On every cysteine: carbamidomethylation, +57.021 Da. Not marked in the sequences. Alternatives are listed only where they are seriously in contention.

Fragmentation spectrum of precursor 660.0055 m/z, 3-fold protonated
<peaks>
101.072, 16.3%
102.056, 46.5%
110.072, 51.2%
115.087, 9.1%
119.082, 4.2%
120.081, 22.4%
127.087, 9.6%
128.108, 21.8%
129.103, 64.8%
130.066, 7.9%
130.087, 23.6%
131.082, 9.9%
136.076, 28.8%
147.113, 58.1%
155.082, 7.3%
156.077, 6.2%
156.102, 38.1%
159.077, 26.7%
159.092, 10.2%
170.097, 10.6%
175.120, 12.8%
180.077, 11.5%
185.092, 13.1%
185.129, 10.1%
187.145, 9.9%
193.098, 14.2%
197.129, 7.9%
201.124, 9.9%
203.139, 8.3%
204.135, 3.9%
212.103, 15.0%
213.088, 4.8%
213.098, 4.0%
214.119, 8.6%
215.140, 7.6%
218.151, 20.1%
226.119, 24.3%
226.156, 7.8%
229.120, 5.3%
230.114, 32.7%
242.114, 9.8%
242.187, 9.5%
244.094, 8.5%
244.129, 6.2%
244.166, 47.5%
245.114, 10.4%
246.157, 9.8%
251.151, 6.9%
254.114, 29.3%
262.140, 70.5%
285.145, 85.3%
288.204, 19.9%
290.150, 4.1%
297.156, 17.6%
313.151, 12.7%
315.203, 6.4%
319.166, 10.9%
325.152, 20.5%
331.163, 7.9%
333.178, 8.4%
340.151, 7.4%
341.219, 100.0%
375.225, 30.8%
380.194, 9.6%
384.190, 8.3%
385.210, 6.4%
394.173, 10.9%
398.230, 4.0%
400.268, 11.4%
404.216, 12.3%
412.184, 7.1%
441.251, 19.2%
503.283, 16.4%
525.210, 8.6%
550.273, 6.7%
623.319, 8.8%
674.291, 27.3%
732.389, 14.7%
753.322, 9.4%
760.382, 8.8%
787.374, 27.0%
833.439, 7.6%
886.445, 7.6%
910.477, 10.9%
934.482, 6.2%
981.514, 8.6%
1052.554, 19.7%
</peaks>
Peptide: TWRN(+0.98)DLVSATTTQVADAK (highly likely); alternatively TWR(+0.98)NDLVSATTTQVADAK (less likely)
The fragments leave the site open.
Mods: deamidation on N4; Molecular formula: C84H136N24O31; Precursor error: +7.2 ppm; Explained intensity: 22%; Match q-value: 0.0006; Species: Equus caballus
Matched peaks (top candidate):
- 147.113: y1
- 218.151: y2
- 333.178: y3
- 404.216: y4
- 503.283: y5
- 732.389: y7
- 833.439: y8
- 934.482: y9
- 674.291: b5
- 787.374: b6
- 886.445: b7
- 129.103: y1-H2O
- 130.087: y1-NH3
- 201.124: y2-NH3
- 101.072: imm(Q)
- 159.092: imm(W)

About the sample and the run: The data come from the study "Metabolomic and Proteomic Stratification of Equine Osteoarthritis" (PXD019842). organism=Equus caballus. Protein cleavage by trypsin. Recorded on Q Exactive.